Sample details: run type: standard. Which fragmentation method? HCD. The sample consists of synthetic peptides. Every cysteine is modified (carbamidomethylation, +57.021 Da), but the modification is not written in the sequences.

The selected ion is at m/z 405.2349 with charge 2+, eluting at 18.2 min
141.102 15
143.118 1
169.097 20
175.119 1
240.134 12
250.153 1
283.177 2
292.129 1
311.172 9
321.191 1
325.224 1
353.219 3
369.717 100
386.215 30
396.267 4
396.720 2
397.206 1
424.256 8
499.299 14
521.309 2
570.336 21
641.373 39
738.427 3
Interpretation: APAALPNR
Assignment confidence: 0.99
Mods: none
Elemental formula: C35H60N12O10
Monoisotopic mass: 808.4555 Da
Precursor mass error: -0.4 ppm
Explained intensity: 97%
Order not shown by the fragments: none
Fragment ions: {"y7²⁺": 369.72, "y6": 641.37, "y3": 386.22, "y5": 570.34, "b2": 169.10, "a2": 141.10, "y4": 499.30, "b3": 240.13, "b4": 311.17, "b5": 424.26, "internal PAAL": 353.22, "y7": 738.43, "a4": 283.18, "precursor-NH3²⁺": 396.72, "b6": 521.31, "y4²⁺": 250.15, "y1": 175.12, "y6²⁺": 321.19}